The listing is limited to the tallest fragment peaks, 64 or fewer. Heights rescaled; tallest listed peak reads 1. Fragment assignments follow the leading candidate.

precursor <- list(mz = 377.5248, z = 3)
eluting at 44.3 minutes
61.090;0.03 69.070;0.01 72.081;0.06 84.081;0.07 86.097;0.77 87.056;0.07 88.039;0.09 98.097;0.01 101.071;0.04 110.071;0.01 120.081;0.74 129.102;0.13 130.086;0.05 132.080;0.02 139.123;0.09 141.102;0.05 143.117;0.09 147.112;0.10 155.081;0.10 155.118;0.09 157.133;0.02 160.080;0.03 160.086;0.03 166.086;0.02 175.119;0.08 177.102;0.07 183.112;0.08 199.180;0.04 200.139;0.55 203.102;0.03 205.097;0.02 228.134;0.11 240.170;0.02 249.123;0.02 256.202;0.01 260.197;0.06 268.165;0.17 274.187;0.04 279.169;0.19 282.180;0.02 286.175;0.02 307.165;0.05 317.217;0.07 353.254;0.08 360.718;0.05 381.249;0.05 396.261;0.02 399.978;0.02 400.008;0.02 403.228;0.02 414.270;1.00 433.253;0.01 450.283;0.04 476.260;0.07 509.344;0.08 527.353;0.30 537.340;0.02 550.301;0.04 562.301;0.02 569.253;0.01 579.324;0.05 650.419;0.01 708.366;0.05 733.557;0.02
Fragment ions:
ion	m/z
imm. K-NH3	84.081
imm. F	120.081
y(1)	175.119
a(2)	177.102
b(2)	205.097
y(3)-NH3	433.253
y(3)	450.283
y(4)-NH3	562.301
y(4)	579.324
y(5)	708.366
Match: FGAFEEFKR
Match probability: 99%
Modifications: none; Elemental formula: C54H75N13O14; Theoretical neutral mass: 1129.5556 Da; Precursor mass error: -2.7 ppm; Bond coverage: 5 of 8; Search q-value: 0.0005; Observed mass: 1129.553 Da; Residues whose order the peaks leave open: F1-G2, A3-F4, F7-K8

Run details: Origin (species): Schistosoma mansoni. The sample: material: esophageal fragment of adult worm; time: adult, 45 days after mouse infection. Protein cleavage by trypsin. Acquisition was done on Q Exactive HF.